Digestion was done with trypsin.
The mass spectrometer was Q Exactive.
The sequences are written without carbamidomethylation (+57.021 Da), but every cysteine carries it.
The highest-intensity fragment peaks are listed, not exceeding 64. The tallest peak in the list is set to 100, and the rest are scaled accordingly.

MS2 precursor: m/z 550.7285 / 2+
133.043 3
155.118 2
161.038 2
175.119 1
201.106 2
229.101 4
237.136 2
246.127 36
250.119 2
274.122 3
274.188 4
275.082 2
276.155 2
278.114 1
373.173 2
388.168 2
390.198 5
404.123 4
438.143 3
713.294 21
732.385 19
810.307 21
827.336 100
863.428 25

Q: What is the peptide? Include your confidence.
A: CINYCNEK, 0.95

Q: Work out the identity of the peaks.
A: 133.043 is a1; 246.127 is a2; 250.119 is int NY-CO; 274.122 is b2; 275.082 is int CN; 276.155 is y2; 278.114 is int NY; 373.173 is y3-NH3; 388.168 is b3; 390.198 is y3; 404.123 is int CNE; 438.143 is int NYC; 713.294 is y5; 810.307 is y6-NH3; 827.336 is y6

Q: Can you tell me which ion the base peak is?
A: At m/z 827.336 the ion is y6, which denotes the last 6 residues (NYCNEK), charge 1+.

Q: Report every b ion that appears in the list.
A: b2 and b3.

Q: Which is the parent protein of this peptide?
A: Unconventional myosin-VI (MYO6, Q9UM54), residues 472 to 479; number of other genes with the same peptide: 4.